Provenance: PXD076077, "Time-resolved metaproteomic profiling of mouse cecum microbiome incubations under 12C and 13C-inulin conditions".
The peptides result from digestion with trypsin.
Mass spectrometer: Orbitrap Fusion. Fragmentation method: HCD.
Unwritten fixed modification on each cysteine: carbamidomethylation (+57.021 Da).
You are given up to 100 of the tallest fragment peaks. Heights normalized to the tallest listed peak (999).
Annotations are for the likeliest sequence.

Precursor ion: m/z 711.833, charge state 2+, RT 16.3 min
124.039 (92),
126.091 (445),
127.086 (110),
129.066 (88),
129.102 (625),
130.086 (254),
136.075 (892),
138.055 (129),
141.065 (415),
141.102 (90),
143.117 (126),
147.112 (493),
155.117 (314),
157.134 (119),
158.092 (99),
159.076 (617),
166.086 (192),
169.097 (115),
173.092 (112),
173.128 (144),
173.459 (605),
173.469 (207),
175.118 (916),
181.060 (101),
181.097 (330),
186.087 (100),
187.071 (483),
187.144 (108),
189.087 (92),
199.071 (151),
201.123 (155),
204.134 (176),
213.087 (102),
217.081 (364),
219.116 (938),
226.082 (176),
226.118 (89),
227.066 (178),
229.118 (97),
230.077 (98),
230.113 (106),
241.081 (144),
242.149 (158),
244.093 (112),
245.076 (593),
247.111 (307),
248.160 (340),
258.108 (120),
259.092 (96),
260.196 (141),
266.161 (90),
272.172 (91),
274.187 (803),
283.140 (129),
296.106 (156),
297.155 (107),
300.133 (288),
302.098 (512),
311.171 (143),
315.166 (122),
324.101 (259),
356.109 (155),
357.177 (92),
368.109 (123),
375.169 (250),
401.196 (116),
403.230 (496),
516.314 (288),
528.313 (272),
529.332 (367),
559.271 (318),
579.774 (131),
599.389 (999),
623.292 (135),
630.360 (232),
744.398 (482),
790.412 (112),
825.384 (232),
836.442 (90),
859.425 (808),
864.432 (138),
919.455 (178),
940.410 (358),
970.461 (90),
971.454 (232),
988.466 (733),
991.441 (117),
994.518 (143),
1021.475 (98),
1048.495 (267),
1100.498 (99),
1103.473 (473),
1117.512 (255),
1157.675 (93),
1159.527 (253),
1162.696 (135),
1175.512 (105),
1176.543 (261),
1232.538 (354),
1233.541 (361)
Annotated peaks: {"y(1)": 147.112, "y(2)": 248.160, "y(5)": 529.332, "y(7)": 790.412, "y(8)": 919.455, "y(9)": 1048.495, "b(2)": 247.111, "b(3)": 375.169, "b(10)": 1175.512, "y(1)-18": 129.102, "y(1)-17": 130.086, "y(10)-17": 1159.527, "y(10)-18^2+": 579.774, "b(3)-64": 311.171, "a(2)": 219.116}
Best candidate: M(ox)VQEECTPALTK
Conf.: 99%
Mods: oxidation on M1
Molecular formula: C58H99N15O22S2
Calculated mass: 1421.6531 Da
Intensity explained: 18%
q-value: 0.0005
Order not fixed by the main ion series: M1-V2, C6-T7, P8-L10